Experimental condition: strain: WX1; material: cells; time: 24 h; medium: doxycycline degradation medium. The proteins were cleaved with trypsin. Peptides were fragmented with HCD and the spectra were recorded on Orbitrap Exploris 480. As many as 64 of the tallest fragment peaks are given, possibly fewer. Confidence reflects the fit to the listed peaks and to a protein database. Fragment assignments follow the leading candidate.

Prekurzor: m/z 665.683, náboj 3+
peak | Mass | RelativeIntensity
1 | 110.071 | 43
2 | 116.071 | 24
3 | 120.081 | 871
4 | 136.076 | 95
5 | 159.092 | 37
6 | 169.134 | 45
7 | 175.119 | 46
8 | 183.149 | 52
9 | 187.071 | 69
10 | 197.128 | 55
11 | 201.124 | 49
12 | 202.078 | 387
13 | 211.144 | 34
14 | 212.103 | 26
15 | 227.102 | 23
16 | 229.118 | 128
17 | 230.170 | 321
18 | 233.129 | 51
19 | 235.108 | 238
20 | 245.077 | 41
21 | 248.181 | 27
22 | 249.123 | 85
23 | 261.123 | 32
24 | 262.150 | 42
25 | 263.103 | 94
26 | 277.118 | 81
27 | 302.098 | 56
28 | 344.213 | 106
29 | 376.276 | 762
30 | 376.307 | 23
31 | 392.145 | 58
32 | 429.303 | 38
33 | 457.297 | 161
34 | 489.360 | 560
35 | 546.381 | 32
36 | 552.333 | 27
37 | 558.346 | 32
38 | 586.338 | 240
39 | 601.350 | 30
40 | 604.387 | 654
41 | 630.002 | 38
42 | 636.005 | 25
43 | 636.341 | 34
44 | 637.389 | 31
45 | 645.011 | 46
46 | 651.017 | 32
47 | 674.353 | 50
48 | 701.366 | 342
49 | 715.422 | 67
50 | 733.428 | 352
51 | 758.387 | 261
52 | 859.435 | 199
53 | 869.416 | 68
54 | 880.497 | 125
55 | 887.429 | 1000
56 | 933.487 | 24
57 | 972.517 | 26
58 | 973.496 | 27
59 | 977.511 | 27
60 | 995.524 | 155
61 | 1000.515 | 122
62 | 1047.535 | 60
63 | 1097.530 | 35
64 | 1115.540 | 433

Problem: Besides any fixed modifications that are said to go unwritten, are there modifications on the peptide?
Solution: The answer is yes: a TMT 6/10/11-plex tag on the N-terminus, deamidation on N4 and a TMT 6/10/11-plex tag on K13.

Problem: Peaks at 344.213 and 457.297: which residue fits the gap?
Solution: Subtraction gives 113.084, which matches the residue mass of leucine or isoleucine (L/I) (113.084).

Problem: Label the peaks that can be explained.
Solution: [(376.276, "y1"), (489.360, "y2"), (604.387, "y3"), (733.428, "y4"), (880.497, "y5"), (995.524, "y6"), (344.213, "b1"), (457.297, "b2"), (586.338, "b3"), (701.366, "b4"), (758.387, "b5"), (887.429, "b6"), (1000.515, "b7"), (1115.540, "b8"), (715.422, "y4-H2O"), (977.511, "y6-H2O"), (869.416, "b6-H2O"), (1097.530, "b8-H2O"), (429.303, "a2"), (558.346, "a3"), (859.435, "a6"), (972.517, "a7"), (187.071, "int(GE)"), (201.124, "int(ID-CO)"), (229.118, "int(ID)"), (235.108, "int(DF-CO)"), (245.077, "int(EN[Deamidated])"), (249.123, "int(FE-CO)"), (263.103, "int(DF)"), (277.118, "int(FE)"), (302.098, "int(EN[Deamidated]G)"), (392.145, "int(DFE)"), (120.081, "immonium F"), (230.170, "tag ion")]

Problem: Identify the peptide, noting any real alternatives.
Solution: [TMT6plex]-NLEN[Deamidated]GEIDFEDLK[TMT6plex], probability 0.99

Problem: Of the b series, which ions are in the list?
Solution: b1, b2, b3, b4, b5, b6, b7 and b8.

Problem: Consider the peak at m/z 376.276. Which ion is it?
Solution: mz=376.276; ion=y1; description=the last residue (K), charge 1+

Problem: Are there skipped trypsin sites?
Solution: No missed cleavages.